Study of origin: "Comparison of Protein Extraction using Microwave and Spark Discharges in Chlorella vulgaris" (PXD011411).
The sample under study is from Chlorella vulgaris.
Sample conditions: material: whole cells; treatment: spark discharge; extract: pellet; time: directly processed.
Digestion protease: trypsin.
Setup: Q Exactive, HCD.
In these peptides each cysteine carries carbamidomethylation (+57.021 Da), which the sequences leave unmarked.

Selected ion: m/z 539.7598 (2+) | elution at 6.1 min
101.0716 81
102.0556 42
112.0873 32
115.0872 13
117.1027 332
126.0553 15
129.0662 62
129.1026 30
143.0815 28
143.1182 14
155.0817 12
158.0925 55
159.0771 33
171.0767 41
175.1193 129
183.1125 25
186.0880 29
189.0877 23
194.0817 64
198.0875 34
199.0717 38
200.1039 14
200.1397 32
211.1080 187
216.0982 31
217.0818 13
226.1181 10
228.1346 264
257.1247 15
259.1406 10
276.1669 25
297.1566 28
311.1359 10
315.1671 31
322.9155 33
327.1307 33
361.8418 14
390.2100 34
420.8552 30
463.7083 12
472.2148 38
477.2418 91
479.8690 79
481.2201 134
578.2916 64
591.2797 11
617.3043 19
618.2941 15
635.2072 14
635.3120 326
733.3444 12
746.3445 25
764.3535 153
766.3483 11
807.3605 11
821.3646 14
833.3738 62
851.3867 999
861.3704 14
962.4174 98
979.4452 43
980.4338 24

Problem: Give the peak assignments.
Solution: 175.12 (y1); 276.17 (y2); 390.21 (y3); 477.24 (y4); 578.29 (y5); 635.31 (y6); 764.35 (y7); 851.39 (y8); 979.45 (y9); 228.13 (b2); 315.17 (b3); 158.09 (y1-NH3); 259.14 (y2-NH3); 617.30 (y6-H2O); 746.34 (y7-H2O); 833.37 (y8-H2O); 962.42 (y9-NH3); 481.22 (y9-H2O 2+); 211.11 (b2-NH3); 297.16 (b3-H2O); 200.14 (a2); 159.08 (internal-GT); 171.08 (internal-TS-H2O); 189.09 (internal-TS); 198.09 (internal-QS-H2O); 199.07 (internal-SE-H2O); 216.10 (internal-QS); 217.08 (internal-SE); 101.07 (imm Q); 102.06 (imm E); 112.09 (imm R-NH3)

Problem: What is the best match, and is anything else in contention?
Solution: VQSEGTSNTR - 99%

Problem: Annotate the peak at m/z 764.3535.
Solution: That peak, m/z 764.3535, is y7: the last 7 residues (EGTSNTR), charge 1+.

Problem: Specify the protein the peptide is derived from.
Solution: Uncharacterized protein (D9Q98_002023, A0A9D4TW23), residues 345 to 354.

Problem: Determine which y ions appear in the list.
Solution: y1, y2, y3, y4, y5, y6, y7, y8 and y9.

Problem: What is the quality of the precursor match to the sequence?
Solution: m/z (calc) = 539.7598; error = 0.0 ppm.